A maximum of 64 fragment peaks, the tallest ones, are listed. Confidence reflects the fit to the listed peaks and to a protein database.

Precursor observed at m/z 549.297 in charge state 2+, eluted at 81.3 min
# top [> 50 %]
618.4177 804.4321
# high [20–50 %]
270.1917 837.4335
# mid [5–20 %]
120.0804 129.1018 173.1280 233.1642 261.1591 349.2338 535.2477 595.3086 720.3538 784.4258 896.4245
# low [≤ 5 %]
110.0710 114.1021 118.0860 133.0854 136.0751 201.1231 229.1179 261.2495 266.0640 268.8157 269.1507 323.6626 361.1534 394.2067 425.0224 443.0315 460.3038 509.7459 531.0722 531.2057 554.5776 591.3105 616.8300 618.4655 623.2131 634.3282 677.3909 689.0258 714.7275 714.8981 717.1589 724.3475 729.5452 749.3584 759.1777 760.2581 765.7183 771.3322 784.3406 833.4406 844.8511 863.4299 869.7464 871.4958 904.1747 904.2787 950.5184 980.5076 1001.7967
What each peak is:
118.09 → y1+
120.08 → imm F
136.08 → imm Y
229.12 → y2-H2O+
233.16 → a2+
261.16 → b2+
595.31 → y5+
724.35 → y6+
837.43 → y7+
950.52 → y8+
980.51 → b8+
Match: FLLEKGYEV
Estimated confidence: 0.95
Mods: none | Chemical formula: C53H80N10O15 | Share of listed intensity explained: 23% | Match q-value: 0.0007 | Residues the ladder does not order: K5-E8

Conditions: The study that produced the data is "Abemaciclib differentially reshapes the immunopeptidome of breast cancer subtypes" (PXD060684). The sample analysed here came from Homo sapiens. Sample conditions: strain: CAMA-1; material: cell line; health: breast adenocarcinoma (HR+); treatment: vehicle (DMSO). Data were acquired on peptides that had not been treated with a protease. MS instrument: LTQ FT.